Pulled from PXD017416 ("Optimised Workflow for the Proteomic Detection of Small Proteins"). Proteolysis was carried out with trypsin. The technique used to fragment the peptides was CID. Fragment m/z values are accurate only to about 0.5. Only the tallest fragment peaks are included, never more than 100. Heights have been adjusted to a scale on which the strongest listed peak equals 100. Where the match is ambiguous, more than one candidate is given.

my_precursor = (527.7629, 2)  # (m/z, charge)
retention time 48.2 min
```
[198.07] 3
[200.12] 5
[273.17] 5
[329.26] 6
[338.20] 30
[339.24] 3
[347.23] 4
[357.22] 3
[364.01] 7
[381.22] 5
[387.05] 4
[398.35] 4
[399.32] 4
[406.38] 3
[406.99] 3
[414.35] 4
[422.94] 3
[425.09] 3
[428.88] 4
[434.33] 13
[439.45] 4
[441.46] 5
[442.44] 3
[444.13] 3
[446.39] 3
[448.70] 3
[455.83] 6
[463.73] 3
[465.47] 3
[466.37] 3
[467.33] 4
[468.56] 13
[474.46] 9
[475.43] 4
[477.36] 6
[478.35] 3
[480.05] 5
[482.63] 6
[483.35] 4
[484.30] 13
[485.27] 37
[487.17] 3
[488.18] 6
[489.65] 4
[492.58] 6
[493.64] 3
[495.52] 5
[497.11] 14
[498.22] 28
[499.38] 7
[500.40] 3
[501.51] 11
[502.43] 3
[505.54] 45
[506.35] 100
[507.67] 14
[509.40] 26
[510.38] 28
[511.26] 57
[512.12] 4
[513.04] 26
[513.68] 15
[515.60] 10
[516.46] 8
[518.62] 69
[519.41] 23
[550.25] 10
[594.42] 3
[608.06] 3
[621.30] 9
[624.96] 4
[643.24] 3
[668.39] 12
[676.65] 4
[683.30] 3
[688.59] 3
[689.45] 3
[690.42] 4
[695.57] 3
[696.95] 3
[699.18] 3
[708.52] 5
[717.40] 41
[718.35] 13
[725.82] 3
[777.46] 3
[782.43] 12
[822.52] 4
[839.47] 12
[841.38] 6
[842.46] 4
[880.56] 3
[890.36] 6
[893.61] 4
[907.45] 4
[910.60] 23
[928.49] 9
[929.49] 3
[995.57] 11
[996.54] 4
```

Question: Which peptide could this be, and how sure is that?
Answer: [Carbamyl]-TAGNYASSLK
Reliability: probable

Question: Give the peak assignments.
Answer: b(2)-H2O = 198.07; b(3) = 273.17; y(3)-H2O = 329.26; y(3) = 347.23; y(4) = 434.33; y(5) = 505.54; prec-H2O²⁺ = 518.62; b(5) = 550.25; b(6) = 621.30; y(6) = 668.39; b(7)-H2O = 690.42; b(8)-H2O = 777.46; y(7) = 782.43; y(8) = 839.47; y(9) = 910.60

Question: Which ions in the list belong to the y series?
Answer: y3, y4, y5, y6, y7, y8 and y9.